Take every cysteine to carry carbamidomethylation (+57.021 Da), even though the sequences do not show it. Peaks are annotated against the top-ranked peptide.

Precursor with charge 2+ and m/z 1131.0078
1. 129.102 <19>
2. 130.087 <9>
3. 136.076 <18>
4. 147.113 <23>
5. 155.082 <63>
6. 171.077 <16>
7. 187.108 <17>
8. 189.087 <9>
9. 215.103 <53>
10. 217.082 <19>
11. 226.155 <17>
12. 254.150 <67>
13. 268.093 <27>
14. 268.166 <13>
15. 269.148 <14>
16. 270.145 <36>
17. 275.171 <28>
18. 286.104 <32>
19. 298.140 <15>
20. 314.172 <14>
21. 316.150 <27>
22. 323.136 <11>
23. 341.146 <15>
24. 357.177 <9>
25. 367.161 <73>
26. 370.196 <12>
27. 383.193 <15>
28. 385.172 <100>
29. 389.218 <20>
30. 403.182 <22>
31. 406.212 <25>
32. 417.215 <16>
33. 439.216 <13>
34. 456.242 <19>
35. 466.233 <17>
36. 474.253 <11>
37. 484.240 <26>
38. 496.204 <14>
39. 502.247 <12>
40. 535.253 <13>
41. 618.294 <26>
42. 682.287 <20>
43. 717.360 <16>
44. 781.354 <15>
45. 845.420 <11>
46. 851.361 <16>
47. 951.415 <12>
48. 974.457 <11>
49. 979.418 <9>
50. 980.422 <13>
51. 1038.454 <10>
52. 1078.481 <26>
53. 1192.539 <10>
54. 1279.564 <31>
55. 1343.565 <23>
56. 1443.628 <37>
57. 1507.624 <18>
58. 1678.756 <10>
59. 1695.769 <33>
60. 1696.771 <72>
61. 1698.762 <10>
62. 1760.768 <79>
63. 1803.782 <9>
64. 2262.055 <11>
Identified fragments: y1 +K 147.113; y3 +GA 275.171; y4 +M 406.212; y5 +E 535.253; y6 +M(ox) 682.287; y7 +V 781.354; y9 +EQ 1038.454; y11 +SW(diox) 1343.565; b2 +VD 215.103; b3 +T 316.150; b4 +S 403.182; b5 +V 502.247; y1-18 129.102; y1-17 130.087; y6-64 618.294; y7-64 717.360; y8-64 845.420; y9-64 974.457; y11-64 1279.564; y15-64 1695.769; b3-18 298.140; b4-18 385.172; b5-18 484.240; a2 187.108; a5 474.253; internal-VPG 254.150; internal-EQV 357.177; internal-PGVY 417.215; imm. Y 136.076
Potential peptides: {"VDTSVPGVYSW(diox)EQVM(ox)EMGAK": "fairly confident, 85%"}
Chemical formula: C97H149N23O35S2 | Calculated monoisotopic mass: 2260.0028 Da | Precursor mass error: -0.8 ppm | Intensity explained: 47% | Backbone bonds with an ion: 12 of 19 | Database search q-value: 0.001 | Order not shown by the fragments: V1-D2, P6-Y9, S10-W11, E12-Q13, G18-A19

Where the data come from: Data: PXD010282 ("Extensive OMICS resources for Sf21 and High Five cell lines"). Organisms in this study: Spodoptera frugiperda and Trichoplusia ni. The sample: strain: Sf21; material: cells; extract: tryptic peptides, high pH reversed-phase prefractionated; method: MaxQuant Andromeda peak list, HCD FTMS. The proteins were cleaved with trypsin. Note that fragments of known charge are reported as if singly charged.